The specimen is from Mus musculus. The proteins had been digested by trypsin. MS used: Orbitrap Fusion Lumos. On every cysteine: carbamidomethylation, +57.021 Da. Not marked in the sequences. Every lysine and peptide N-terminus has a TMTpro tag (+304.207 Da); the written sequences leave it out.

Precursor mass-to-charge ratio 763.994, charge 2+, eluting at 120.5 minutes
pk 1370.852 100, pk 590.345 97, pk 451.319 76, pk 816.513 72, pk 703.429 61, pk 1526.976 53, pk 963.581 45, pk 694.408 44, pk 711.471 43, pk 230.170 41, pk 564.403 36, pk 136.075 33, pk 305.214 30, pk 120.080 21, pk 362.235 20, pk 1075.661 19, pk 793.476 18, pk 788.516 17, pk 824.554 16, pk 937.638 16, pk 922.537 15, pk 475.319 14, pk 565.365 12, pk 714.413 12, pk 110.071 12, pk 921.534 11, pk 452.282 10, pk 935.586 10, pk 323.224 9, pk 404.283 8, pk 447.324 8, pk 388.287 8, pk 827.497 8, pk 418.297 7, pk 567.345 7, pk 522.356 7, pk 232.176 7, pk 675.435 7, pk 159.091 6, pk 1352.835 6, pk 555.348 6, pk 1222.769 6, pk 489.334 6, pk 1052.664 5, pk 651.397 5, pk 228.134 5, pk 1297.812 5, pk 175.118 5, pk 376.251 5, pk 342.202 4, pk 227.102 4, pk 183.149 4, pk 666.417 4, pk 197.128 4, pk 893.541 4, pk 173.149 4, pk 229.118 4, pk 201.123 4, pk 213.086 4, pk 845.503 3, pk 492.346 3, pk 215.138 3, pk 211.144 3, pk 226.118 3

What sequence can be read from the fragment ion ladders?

The precursor appears at m/z 763.994 with charge 2+; its neutral mass is 1525.973 Da.

We read the y series from the C-terminus, starting from water plus a proton (19.018):
y1 451.319: +432.301 = K(+304.21)
y2 564.403: +113.084 = L/I
y3 711.471: +147.068 = F
y4 824.554: +113.083 = L/I
y5 937.638: +113.084 = L/I
y6 1052.664: +115.026 = D
Between the last y ion and the whole peptide (MH+): 474.32 = a gap that could be A + V, or G + L/I, after taking off the terminal +304.21

The b ladder begins at 1.007 (a proton) and is read from the N-terminus:
b1 362.235: +361.228 = G with the terminal +304.21
b2 475.319: +113.084 = L/I
b3 590.345: +115.026 = D
b4 703.429: +113.084 = L/I
b5 816.513: +113.084 = L/I
b6 963.581: +147.068 = F
(MH+ - H2O) less the final b ion: 545.39 = a gap that could be K(+304.21) + L/I

With a calculated mass of 1525.973 Da, GLDLLFLK is the matched peptide. The masses do not tell L from I, so that choice is not read from the ladders.

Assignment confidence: secure
Assigned peaks: 120.080 [immonium F]; 201.123 [internal LD-CO]; 229.118 [internal LD]; 305.214 [tag ion]; 342.202 [internal LDL]; 362.235 [b(1)]; 447.324 [a(2)]; 451.319 [y(1)]; 475.319 [b(2)]; 564.403 [y(2)]; 590.345 [b(3)]; 675.435 [a(4)]; 703.429 [b(4)]; 711.471 [y(3)]; 788.516 [a(5)]; 816.513 [b(5)]; 824.554 [y(4)]; 935.586 [a(6)]; 937.638 [y(5)]; 963.581 [b(6)]; 1052.664 [y(6)]; 1526.976 [precursor]